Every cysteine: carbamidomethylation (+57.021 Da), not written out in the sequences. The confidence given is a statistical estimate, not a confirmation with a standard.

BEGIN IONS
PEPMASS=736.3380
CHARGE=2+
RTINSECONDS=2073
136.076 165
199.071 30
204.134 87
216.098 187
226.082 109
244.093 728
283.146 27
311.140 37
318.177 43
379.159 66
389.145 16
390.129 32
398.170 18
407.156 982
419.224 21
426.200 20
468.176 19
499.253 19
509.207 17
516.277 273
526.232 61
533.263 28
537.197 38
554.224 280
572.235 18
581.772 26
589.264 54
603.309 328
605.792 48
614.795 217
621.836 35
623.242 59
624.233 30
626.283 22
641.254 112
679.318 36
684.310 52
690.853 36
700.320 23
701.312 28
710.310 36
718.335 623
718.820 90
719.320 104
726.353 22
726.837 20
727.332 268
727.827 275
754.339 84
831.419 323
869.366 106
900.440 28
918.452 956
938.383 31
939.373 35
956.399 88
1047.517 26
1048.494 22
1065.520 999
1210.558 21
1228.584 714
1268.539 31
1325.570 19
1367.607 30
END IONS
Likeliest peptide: NEYFSLDSPTNGK (0.99)
Modified residues: none
Formula: C64H94N16O24
Calculated mass: 1470.6627 Da
Matched intensity: 93%
Bond coverage: 12 of 12
Peak assignments: 204.134 -> y2, 318.177 -> y3, 419.224 -> y4, 516.277 -> y5, 603.309 -> y6, 718.335 -> y7, 831.419 -> y8, 918.452 -> y9, 1065.520 -> y10, 533.263 -> y10++, 1228.584 -> y11, 614.795 -> y11++, 679.318 -> y12++, 244.093 -> b2, 407.156 -> b3, 554.224 -> b4, 641.254 -> b5, 754.339 -> b6, 869.366 -> b7, 956.399 -> b8, 1268.539 -> b11, 1325.570 -> b12, 499.253 -> y5-NH3, 700.320 -> y7-H2O, 701.312 -> y7-NH3, 900.440 -> y9-H2O, 1047.517 -> y10-H2O, 1048.494 -> y10-NH3, 605.792 -> y11-H2O++, 226.082 -> b2-H2O, 389.145 -> b3-H2O, 390.129 -> b3-NH3, 537.197 -> b4-NH3, 623.242 -> b5-H2O, 624.233 -> b5-NH3, 938.383 -> b8-H2O, 939.373 -> b8-NH3, 216.098 -> a2, 379.159 -> a3, 526.232 -> a4, 727.332 -> precursor-H2O++, 727.827 -> precursor-NH3++, 283.146 -> int(YF-CO), 311.140 -> int(YF), 398.170 -> int(YFS), 136.076 -> imm. Y

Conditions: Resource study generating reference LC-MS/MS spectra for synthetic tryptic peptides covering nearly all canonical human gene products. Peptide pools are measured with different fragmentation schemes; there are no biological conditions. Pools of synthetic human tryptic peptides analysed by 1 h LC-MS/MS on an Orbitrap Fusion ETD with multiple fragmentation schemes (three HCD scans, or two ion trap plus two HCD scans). Experimental condition: run type: standard. Note that fragmentation was by HCD. Sample: chemically synthesised peptides.